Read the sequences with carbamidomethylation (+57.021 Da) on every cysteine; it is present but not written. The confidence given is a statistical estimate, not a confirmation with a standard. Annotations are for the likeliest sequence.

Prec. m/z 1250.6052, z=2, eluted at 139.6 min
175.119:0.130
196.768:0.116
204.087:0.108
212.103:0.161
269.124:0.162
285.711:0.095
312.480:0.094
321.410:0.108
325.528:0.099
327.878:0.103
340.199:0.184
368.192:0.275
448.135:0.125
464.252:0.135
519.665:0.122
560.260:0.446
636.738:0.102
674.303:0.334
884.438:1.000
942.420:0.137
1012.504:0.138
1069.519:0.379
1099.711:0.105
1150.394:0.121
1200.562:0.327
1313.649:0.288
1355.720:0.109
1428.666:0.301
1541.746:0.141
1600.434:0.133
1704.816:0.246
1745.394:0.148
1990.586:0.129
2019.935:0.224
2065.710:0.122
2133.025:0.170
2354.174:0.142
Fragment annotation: y1 at 175.119, y4 at 560.260, y5 at 674.303, y7 at 884.438, y8 at 1012.504, y9 at 1069.519, y10 at 1200.562, y11 at 1313.649, y12 at 1428.666, y13 at 1541.746, y14 at 1704.816, y17 at 2019.935, y18 at 2133.025, b3 at 269.124, b4 at 368.192, b5-NH3 at 464.252, b9-NH3 at 942.420, a4 at 340.199, internal PN at 212.103
Call: GPNVLAEDYLDIMGQPINPQCR 99%
Formula: C107H170N30O35S2 | Calculated monoisotopic mass: 2499.1886 Da | Precursor error: +2.9 ppm | Bonds covered: 14 of 21 | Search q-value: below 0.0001 | Observed mass: 2499.196 Da

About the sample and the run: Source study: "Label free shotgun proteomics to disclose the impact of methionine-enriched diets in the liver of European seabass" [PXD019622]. The material is from Dicentrarchus labrax. Experimental condition: material: liver; time: 85 days of feeding. The protein sample was treated with trypsin for digestion. MS/MS acquired on Q Exactive.